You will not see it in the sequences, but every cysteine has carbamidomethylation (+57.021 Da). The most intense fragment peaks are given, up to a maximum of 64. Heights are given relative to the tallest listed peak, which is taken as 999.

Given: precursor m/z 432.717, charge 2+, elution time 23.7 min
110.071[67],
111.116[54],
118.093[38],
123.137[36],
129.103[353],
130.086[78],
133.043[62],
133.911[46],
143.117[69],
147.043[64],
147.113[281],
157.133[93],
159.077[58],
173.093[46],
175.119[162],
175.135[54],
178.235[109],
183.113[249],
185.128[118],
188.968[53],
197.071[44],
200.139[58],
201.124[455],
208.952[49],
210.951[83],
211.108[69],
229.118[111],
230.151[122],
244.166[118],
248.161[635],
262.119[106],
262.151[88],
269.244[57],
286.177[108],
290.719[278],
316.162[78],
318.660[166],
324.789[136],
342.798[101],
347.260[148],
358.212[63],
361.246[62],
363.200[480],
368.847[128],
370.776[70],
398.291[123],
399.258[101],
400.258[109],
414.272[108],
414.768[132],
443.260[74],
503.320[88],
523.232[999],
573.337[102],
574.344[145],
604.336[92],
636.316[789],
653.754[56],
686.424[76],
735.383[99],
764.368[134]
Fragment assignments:
* 175.119 = y1
* 262.151 = y2
* 363.200 = y3
* 523.232 = y4
* 262.119 = y4++
* 636.316 = y5
* 318.660 = y5++
* 735.383 = y6
* 229.118 = b2
* 211.108 = b2-H2O
* 201.124 = a2
* 133.043 = immonium C(cam)
Proposed peptide: EVICTSR
Est. probability: 99%
Molecular formula: C34H61N11O13S | Calculated monoisotopic mass: 863.4171 Da | Bonds covered: 6 of 6 | From protein: U6 snRNA-associated Sm-like protein LSm4 (Lsm4, Q9QXA5) | Order taken from the database: none

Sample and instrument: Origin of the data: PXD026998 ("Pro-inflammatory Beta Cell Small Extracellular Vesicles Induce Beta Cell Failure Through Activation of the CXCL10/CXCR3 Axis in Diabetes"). The sample originates from Mus musculus. Experimental condition: strain: MIN6; material: small extracellular vesicles from beta cells; treatment: pro-inflammatory cytokines. enzyme=trypsin. Instrument used: Orbitrap Fusion Lumos. Fragmentation used: HCD.